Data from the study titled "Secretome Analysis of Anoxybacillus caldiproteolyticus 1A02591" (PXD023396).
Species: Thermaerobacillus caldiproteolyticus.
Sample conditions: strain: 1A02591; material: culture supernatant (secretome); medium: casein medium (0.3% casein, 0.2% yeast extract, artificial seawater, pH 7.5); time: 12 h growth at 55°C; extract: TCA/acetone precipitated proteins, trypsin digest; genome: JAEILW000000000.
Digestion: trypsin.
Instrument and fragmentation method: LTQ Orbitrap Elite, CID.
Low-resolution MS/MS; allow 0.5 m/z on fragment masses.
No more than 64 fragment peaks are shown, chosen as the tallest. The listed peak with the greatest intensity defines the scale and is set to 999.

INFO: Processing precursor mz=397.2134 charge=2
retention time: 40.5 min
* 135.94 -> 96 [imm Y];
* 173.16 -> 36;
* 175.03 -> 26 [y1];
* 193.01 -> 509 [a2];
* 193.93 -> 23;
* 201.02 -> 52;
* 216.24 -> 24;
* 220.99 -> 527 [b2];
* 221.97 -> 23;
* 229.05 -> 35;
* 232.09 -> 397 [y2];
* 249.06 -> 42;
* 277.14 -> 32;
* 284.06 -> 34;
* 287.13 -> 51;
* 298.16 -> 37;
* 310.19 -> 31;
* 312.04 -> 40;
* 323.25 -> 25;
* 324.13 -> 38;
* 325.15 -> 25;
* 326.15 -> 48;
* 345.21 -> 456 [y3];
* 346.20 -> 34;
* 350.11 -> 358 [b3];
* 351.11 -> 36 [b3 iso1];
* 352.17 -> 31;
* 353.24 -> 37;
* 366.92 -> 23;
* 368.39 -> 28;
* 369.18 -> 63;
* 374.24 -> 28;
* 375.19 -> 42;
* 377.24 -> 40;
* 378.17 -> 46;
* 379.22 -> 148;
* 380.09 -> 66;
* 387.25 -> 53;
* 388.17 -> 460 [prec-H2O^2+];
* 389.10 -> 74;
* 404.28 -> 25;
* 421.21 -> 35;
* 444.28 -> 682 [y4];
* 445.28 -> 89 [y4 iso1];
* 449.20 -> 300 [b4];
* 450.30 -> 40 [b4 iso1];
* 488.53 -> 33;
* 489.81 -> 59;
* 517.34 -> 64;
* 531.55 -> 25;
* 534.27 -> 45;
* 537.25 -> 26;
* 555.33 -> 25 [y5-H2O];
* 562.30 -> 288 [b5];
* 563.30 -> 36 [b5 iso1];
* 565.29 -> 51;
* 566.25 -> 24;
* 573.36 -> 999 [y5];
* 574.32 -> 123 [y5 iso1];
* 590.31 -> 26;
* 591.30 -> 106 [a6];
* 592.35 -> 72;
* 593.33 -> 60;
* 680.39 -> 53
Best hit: GYEVIGR
Confidence in the match: strong, 90%
Could also be: GYEVLGR (very weak, 10%)
The I/L forms fit the peaks equally well.
Calculated monoisotopic mass: 792.4130 Da; Intensity explained: 74%; Bonds covered: 5 of 6; Stretches of unproven order: G1-Y2